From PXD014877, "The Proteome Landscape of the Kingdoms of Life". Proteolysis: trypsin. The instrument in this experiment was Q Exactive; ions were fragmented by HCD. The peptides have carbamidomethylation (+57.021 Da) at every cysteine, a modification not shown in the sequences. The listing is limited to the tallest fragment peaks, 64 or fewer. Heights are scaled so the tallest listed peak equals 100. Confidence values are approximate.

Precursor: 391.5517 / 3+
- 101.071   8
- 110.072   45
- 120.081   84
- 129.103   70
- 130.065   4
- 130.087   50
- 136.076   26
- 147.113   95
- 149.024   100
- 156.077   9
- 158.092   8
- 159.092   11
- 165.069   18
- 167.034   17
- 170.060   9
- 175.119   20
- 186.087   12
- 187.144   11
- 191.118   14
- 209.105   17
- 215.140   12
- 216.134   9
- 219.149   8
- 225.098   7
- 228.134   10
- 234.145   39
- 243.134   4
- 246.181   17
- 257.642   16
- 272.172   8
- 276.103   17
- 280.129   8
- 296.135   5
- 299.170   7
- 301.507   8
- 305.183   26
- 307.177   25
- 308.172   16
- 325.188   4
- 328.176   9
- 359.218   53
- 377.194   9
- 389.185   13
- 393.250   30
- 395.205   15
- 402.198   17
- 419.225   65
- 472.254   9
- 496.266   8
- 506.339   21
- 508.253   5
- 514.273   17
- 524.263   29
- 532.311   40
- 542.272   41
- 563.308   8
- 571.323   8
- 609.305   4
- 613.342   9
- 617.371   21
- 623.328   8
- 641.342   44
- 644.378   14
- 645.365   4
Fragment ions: 147.113 (y(1)), 234.145 (y(2)), 305.183 (y(3)), 419.225 (y(4)), 532.311 (y(5)), 308.172 (b(3)), 395.205 (b(4)), 542.272 (b(5)), 641.342 (b(6)), 129.103 (y(1)-H2O), 130.087 (y(1)-NH3), 216.134 (y(2)-H2O), 402.198 (y(4)-NH3), 377.194 (b(4)-H2O), 524.263 (b(5)-H2O), 623.328 (b(6)-H2O), 613.342 (a(6)), 158.092 (NA-CO internal), 186.087 (NA internal), 209.105 (AH internal), 225.098 (HS internal), 228.134 (IN internal), 296.135 (AHS internal), 299.170 (INA internal), 110.072 (imm(H)), 120.081 (imm(F))
Assignment: VAHSFVINASK - high
Error: -1.4 ppm; Explained intensity: 56%; Bond coverage: 8 of 10; Specificity: one end was not made by the enzyme; Order taken from the database: V1-H3